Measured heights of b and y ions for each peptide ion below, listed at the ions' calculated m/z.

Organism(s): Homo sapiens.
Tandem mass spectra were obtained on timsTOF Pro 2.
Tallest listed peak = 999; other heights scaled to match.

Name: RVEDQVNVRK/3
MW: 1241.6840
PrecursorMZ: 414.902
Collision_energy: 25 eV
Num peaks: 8
385.219 958 b_3
402.282 652 y_3
500.246 83 b_4
516.325 471 y_4
615.394 396 y_5
628.305 999 b_5
727.373 454 b_6
743.452 165 y_6

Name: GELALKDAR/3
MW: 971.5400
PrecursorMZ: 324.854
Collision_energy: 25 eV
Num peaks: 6
246.156 620 y_2
361.183 459 y_3
393.745 798 y_7^2+
489.278 975 y_4
602.362 427 y_5
673.399 999 y_6

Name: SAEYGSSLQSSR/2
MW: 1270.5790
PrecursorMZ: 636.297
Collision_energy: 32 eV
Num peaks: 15
288.119 245 b_3
349.183 140 y_3
451.182 201 b_4
477.242 367 y_4
508.204 61 b_5
590.326 265 y_5
595.236 306 b_6
677.358 480 y_6
682.268 262 b_7
764.390 519 y_7
821.411 999 y_8
984.474 647 y_9
1097.475 38 b_11
1113.517 402 y_10
1184.554 169 y_11